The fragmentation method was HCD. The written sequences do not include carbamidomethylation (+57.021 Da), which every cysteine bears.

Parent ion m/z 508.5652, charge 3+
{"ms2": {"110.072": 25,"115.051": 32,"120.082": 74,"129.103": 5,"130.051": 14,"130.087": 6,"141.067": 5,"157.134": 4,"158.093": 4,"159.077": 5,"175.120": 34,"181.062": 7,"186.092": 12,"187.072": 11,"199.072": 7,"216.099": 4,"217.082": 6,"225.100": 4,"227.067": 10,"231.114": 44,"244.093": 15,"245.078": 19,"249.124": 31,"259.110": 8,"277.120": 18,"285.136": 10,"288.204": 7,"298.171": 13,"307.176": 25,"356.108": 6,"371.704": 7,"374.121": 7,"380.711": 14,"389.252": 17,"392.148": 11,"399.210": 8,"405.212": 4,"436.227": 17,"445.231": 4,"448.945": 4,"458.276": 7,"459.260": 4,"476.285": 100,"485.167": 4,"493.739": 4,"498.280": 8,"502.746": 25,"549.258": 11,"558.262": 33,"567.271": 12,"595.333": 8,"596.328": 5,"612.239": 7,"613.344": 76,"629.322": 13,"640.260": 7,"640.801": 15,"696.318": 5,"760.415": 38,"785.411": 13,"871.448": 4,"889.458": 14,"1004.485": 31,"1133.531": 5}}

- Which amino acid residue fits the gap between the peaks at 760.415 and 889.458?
  The gap amounts to 129.043; the matching residue is glutamate (E) at residue mass 129.043.

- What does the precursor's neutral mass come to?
  The m/z less the proton mass (1.00728), all multiplied by 3, is 1522.674 Da.

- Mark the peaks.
  476.29: y4, 613.34: y5, 120.08: immonium F, 760.42: y6, 175.12: y1, 558.26: y9-H2O^2+, 115.05: b2, 249.12: int. EF-CO, 1004.49: y8, 307.18: y5^2+, 502.75: y8^2+, 110.07: immonium H, 245.08: int. ED, 277.12: int. EF, 436.23: y7-H2O^2+, 389.25: y3, 640.80: y10^2+, 244.09: b3, 380.71: y6^2+, 889.46: y7, 298.17: y5-H2O^2+, 567.27: y9^2+, 392.15: int. FED, 187.07: int. GE, 227.07: int. ED-H2O, 285.14: int. FH, 595.33: y5-H2O, 259.11: int. EF-H2O, 374.12: int. EDE, 458.28: y4-H2O, 288.20: y2, 371.70: y6-H2O^2+, 217.08: int. ED-CO, 356.11: int. EDE-H2O, 1133.53: y9, 696.32: y11-H2O^2+, 159.08: int. GE-CO, 445.23: y7^2+, 158.09: y1-NH3, 871.45: y7-H2O, 216.10: a3, 493.74: y8-H2O^2+, 459.26: y4-NH3, 225.10: int. HS

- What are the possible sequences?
  GGEFEDEFHSTLR (99%)

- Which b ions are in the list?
  b2 and b3.

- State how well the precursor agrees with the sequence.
  The theoretical m/z is 508.5636, which gives an error of +3.2 ppm.

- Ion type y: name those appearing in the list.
  y1, y2, y3, y4, y5, y6, y7, y8, y9 and y10.